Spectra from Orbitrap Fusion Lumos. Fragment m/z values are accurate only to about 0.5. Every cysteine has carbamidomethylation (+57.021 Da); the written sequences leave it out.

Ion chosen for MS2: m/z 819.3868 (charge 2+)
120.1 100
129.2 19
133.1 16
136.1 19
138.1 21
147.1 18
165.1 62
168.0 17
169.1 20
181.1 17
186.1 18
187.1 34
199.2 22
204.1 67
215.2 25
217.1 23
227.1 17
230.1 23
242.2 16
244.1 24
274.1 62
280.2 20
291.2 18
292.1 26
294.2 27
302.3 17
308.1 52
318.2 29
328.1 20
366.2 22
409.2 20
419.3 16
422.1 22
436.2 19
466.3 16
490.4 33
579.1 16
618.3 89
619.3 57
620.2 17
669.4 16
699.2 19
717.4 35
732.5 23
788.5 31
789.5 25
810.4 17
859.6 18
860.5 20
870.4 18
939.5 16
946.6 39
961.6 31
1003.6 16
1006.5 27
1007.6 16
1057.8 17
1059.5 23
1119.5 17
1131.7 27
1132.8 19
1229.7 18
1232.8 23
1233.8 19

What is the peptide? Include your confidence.
FCTGLTQIET(+79.97)LFK - 99%

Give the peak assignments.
{"y1": 147.1, "y2": 294.2, "y5": 717.4, "y8": 1059.5, "y10": 1229.7, "b2": 308.1, "b3": 409.2, "b4": 466.3, "b5": 579.1, "y1-H2O": 129.2, "y4-H3PO4": 490.4, "y6-H3PO4": 732.5, "y7-H3PO4": 860.5, "y8-H3PO4": 961.6, "y10-H3PO4": 1131.7, "y11-H3PO4": 1232.8, "a2": 280.2, "parent-H2O^2": 810.4, "y10-H3PO4+i": 1132.8, "y11-H3PO4+i": 1233.8}